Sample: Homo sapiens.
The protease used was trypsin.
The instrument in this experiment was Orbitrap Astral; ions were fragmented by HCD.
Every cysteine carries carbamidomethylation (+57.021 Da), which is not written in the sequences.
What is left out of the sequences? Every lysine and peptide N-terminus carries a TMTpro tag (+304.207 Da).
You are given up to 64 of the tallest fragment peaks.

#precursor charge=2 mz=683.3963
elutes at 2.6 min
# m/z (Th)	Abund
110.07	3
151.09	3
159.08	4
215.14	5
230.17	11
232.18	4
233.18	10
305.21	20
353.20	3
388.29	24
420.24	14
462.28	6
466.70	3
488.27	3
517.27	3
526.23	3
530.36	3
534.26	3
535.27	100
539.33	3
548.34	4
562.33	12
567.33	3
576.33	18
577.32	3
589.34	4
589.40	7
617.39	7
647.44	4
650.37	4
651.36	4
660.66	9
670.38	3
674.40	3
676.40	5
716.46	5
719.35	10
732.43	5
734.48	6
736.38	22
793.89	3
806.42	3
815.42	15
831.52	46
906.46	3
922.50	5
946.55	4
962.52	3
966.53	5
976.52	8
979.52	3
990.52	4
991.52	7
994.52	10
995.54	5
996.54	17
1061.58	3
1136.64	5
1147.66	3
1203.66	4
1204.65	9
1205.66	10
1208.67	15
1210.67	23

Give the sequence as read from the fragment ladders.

Neutral mass 1364.778 Da (precursor m/z 683.3963, 2+).

y ions in order from the C-terminus, measured from water plus a proton (19.018):
y2 215.14: +196.12 = tentatively P + V, order unknown
y3 647.44: +432.30 = K(+304.21)
y4 734.48: +87.04 = S
y5 831.52: +97.04 = P
y6 946.55: +115.03 = D
Between the last y ion and the whole peptide (MH+): 419.24 = D with the terminal +304.21

The b series goes from the N-terminus, and its starting value is a proton (1.007):
b1 420.24: +419.23 = D with the terminal +304.21
b2 535.27: +115.03 = D
b4 719.35: +184.08 = tentatively P + S, order unknown
Subtract the last b ion from the whole peptide (MH+, less water): 628.42 = an unassigned stretch

These singly charged ions give only part of the sequence: DDPSK{196.12}.

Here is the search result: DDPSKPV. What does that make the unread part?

The gap of 196.12 is PV, calculated 196.121.
Calculated mass 1364.780 Da; observed 1364.778 Da.

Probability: 95%
Assigned peaks:
m/z 215.14: y2
m/z 647.44: y3
m/z 734.48: y4
m/z 831.52: y5
m/z 946.55: y6
m/z 420.24: b1
m/z 535.27: b2
m/z 719.35: b4
m/z 576.33: b5 2+
m/z 716.46: y4-H2O
m/z 567.33: b5-H2O 2+
m/z 617.39: internal PSK
m/z 305.21: intact tag